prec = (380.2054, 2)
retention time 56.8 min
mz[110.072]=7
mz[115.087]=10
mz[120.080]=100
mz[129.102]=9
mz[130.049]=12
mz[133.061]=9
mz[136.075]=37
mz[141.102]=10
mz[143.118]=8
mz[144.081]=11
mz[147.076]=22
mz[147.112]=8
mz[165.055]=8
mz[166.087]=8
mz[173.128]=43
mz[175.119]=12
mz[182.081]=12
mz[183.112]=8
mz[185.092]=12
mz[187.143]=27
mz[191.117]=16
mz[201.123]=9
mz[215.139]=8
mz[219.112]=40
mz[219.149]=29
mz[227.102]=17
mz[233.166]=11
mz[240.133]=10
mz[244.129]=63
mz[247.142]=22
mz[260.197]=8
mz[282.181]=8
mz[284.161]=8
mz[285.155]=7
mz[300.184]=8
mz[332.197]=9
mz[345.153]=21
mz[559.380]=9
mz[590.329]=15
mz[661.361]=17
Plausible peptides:
* FALPSPQ 0.85
* other 0.15
Formula: C36H54N8O10
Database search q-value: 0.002
Protein match: NADH-cytochrome b5 reductase 3 (CYB5R3, P00387)
Position in protein: 62-68
Matched peaks: imm(F) at 120.080; y1-17 at 130.049; y1 at 147.076; a2 at 191.117; b2 at 219.112; y2-17 at 227.102; y2 at 244.129; internal ALP at 282.181; b3 at 332.197

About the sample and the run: In terms of species, the sample is from Homo sapiens. Proteins were subjected to digestion with trypsin. Mass spectrometer: Orbitrap Exploris 480. Fragmentation method: HCD.